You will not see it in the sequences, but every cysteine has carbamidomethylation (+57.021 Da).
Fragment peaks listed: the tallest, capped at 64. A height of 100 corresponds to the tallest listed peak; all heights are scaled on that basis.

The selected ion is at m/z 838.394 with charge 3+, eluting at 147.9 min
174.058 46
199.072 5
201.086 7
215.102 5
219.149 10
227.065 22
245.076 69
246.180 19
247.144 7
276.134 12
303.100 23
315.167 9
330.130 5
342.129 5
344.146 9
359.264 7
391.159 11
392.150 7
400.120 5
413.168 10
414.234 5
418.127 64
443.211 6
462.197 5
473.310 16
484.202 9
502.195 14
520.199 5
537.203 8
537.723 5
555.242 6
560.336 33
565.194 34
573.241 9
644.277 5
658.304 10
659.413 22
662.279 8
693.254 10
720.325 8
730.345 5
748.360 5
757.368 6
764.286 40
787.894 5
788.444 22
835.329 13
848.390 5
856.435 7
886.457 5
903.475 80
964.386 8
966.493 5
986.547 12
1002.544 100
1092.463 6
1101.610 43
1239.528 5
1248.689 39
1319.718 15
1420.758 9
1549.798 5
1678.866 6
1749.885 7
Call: [Acetyl]-MEDFQAAEETAFVVDEVSNIVK
Posterior probability: 99%
Other possibilities: none close
PTMs: acetylation on the N-terminus
Formula: C110H169N25O40S
Calculated monoisotopic mass: 2512.1679 Da
Protein's organism: Cricetulus griseus
Peak labels:
b1 174.06
int(AE) 201.09
int(VD) 215.10
int(FV-CO) 219.15
int(ED-H2O) 227.07
int(ED) 245.08
y2 246.18
int(FV) 247.14
int(FQ) 276.13
b2 303.10
int(SNI) 315.17
int(AEE) 330.13
int(VDE) 344.15
y3 359.26
int(DFQ) 391.16
b3-H2O 400.12
int(VSNI) 414.23
b3 418.13
int(VVDE) 443.21
int(DFQA) 462.20
y4 473.31
int(EDFQ) 520.20
a4 537.20
y5 560.34
b4 565.19
y6 659.41
b5 693.25
b6 764.29
y7 788.44
b7 835.33
y8-NH3 886.46
y8 903.48
y18-NH3^2+ 966.49
y9 1002.54
y10 1101.61
y11 1248.69
y12 1319.72
y13 1420.76
y14 1549.80
y15 1678.87
y16 1749.89

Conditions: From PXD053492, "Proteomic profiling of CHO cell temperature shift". The analysed material came from Cricetulus griseus. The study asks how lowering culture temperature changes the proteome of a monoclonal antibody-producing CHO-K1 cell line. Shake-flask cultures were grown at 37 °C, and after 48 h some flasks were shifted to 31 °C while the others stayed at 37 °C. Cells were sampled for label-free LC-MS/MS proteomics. Conditions of this sample: strain: CHO-K1 (monoclonal antibody producing); material: cells; medium: SFM-II; treatment: temperature shift to 31 °C. The proteins were cleaved with trypsin. Instrument = Orbitrap Eclipse; fragmentation = HCD.